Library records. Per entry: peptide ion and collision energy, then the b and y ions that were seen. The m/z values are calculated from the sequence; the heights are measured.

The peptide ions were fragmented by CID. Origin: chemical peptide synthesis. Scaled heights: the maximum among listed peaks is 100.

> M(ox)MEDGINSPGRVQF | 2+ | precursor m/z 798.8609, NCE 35
279.083 6 b2;
294.145 7 y2;
393.213 7 y3;
408.126 15 b3;
509.277 2 y9(2+);
523.153 13 b4;
549.314 6 y4;
580.174 11 b5;
595.302 4 y11(2+);
602.758 4 b11(2+);
606.336 8 y5;
652.292 16 b12(2+);
659.823 7 y12(2+);
693.258 32 b6;
703.389 92 y6;
716.321 100 b13(2+);
725.343 21 y13(2+);
790.421 89 y7;
807.301 6 b7;
894.333 33 b8;
904.464 51 y8;
991.386 2 b9;
1017.548 12 y9;
1048.407 6 b10;
1074.569 17 y10;
1189.596 15 y11;
1204.509 22 b11;
1303.577 32 b12;
1318.639 7 y12;
1431.635 1 b13;
1449.679 1 y13

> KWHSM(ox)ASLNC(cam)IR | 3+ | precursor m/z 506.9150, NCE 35
158.094 1 b2(2+);
175.119 6 y1;
224.620 1 y3(2+);
270.140 1 b4(2+);
281.642 4 y4(2+);
288.203 9 y2;
315.182 3 b2;
338.184 9 y5(2+);
343.658 8 b5(2+);
379.176 24 b6(2+);
381.700 7 y6(2+);
417.219 3 y7(2+);
422.692 46 b7(2+);
448.234 26 y3;
452.240 17 b3;
479.234 37 b8(2+);
490.736 7 y8(2+);
534.252 15 y9(2+);
536.256 12 b9(2+);
539.273 4 b4;
562.277 100 y4;
602.782 14 y10(2+);
616.271 8 b10(2+);
672.813 5 b11(2+);
675.361 49 y5;
686.308 8 b5;
695.821 35 y11(2+);
757.345 5 b6;
762.393 26 y6;
833.430 17 y7;
844.377 6 b7;
957.461 2 b8;
980.465 1 y8;
1067.497 1 y9;
1071.504 1 b9

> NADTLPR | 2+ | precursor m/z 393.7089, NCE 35
175.119 10 y1;
186.087 42 b2;
272.172 22 y2;
301.114 19 b3;
301.169 19 y5(2+);
336.687 5 y6(2+);
385.256 100 y3;
402.162 8 b4;
486.303 33 y4;
515.246 10 b5;
601.330 98 y5;
612.299 3 b6;
672.367 4 y6

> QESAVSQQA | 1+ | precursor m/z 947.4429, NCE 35
346.172 11 y3;
416.178 17 b4;
433.204 37 y4;
515.246 54 b5;
532.273 47 y5;
602.278 26 b6;
603.310 17 y6;
690.342 46 y7;
730.337 22 b7;
858.395 100 b8

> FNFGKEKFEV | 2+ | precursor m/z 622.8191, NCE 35
247.129 4 y2;
262.119 66 b2;
297.655 1 b5(2+);
326.171 1 y5(2+);
362.177 1 b6(2+);
390.219 2 y6(2+);
394.197 8 y3;
409.187 15 b3;
426.224 2 b7(2+);
466.208 5 b4;
492.263 59 y8(2+);
499.758 10 b8(2+);
522.292 14 y4;
549.285 39 y9(2+);
564.280 100 b9(2+);
594.303 9 b5;
651.335 24 y5;
723.346 14 b6;
779.430 10 y6;
836.451 59 y7;
851.441 36 b7;
983.520 56 y8;
998.509 24 b8;
1097.563 2 y9;
1127.552 3 b9

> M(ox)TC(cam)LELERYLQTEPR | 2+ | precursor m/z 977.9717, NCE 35
272.172 8 y2;
401.214 12 y3;
409.121 6 b3;
502.262 10 y4;
522.205 3 b4;
525.241 9 b8(2+);
531.788 12 y8(2+);
596.309 8 y9(2+);
630.321 13 y5;
651.248 7 b5;
652.852 49 y10(2+);
663.315 6 b10(2+);
717.373 12 y11(2+);
727.344 8 b11(2+);
743.405 23 y6;
773.915 14 y12(2+);
777.868 7 b12(2+);
853.930 19 y13(2+);
890.916 20 b14(2+);
893.374 17 b7;
904.454 22 y14(2+);
906.468 37 y7;
1049.475 10 b8;
1062.569 42 y8;
1191.612 5 y9;
1212.539 13 b9;
1304.696 12 y10;
1325.623 13 b10;
1453.681 6 b11;
1554.729 7 b12;
1683.772 100 b13;
1706.853 1 y13;
1780.824 4 b14

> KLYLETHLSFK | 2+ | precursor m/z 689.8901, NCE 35
242.186 10 b2;
294.181 15 y2;
316.182 2 y5(2+);
324.192 1 b5(2+);
366.706 1 y6(2+);
374.716 1 b6(2+);
381.213 30 y3;
405.250 11 b3;
431.227 2 y7(2+);
443.245 5 b7(2+);
487.769 10 y8(2+);
494.297 22 y4;
499.787 5 b8(2+);
518.334 18 b4;
543.303 25 b9(2+);
569.301 40 y9(2+);
616.837 18 b10(2+);
625.843 93 y10(2+);
631.356 22 y5;
647.376 26 b5;
732.404 51 y6;
748.424 8 b6;
861.446 73 y7;
885.483 17 b7;
974.531 71 y8;
998.567 38 b8;
1085.599 22 b9;
1137.594 100 y9;
1232.667 15 b10;
1250.678 43 y10

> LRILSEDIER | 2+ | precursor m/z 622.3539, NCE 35
175.119 2 y1;
270.192 6 b2;
292.200 2 b5(2+);
304.162 2 y2;
331.161 1 y5(2+);
356.721 1 b6(2+);
374.677 3 y6(2+);
383.277 2 b3;
414.235 3 b7(2+);
417.246 65 y3;
431.219 1 y7(2+);
496.361 5 b4;
532.273 16 y4;
535.298 1 b9(2+);
565.812 11 y9(2+);
583.393 5 b5;
661.315 9 y5;
712.435 13 b6;
748.347 16 y6;
827.462 100 b7;
861.431 16 y7;
940.546 10 b8;
974.515 30 y8;
1069.589 28 b9;
1130.616 1 y9